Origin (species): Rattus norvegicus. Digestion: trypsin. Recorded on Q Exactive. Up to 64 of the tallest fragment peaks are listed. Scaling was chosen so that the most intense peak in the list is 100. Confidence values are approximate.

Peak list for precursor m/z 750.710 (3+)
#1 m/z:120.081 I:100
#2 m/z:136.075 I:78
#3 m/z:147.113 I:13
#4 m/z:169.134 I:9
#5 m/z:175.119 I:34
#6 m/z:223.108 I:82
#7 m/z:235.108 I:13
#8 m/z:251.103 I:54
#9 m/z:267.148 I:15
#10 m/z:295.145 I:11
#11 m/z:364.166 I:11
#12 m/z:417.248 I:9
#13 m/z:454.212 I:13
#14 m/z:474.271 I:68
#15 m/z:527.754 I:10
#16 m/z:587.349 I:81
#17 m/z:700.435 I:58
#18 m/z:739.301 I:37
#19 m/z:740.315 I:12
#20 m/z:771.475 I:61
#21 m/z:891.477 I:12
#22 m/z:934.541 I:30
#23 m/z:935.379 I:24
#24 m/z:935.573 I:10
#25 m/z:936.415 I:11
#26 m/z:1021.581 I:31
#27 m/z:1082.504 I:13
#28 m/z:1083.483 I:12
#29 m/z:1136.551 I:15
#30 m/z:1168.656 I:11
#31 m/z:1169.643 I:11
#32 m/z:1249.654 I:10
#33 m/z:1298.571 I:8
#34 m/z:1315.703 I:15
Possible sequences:
1) GSDVEHNPVFFSYAIIGLER	near certain, 99%
Calculated mass: 2249.1117 Da
Matched intensity: 82%
Cleavages seen: 11 of 19
Taxon: Rattus norvegicus
Assigned peaks: {"imm. F": 120.081, "internal-SY-CO": 223.108, "y5": 587.349, "imm. Y": 136.075, "y4": 474.271, "y7": 771.475, "y6": 700.435, "internal-SY": 251.103, "b7": 739.301, "y1": 175.119, "y9": 1021.581, "y8": 934.541, "y11": 1315.703, "internal-FF-CO": 267.148, "b10": 1082.504, "internal-FS": 235.108, "internal-FF": 295.145, "y10": 1168.656, "y3": 417.248, "b12-H2O": 1298.571}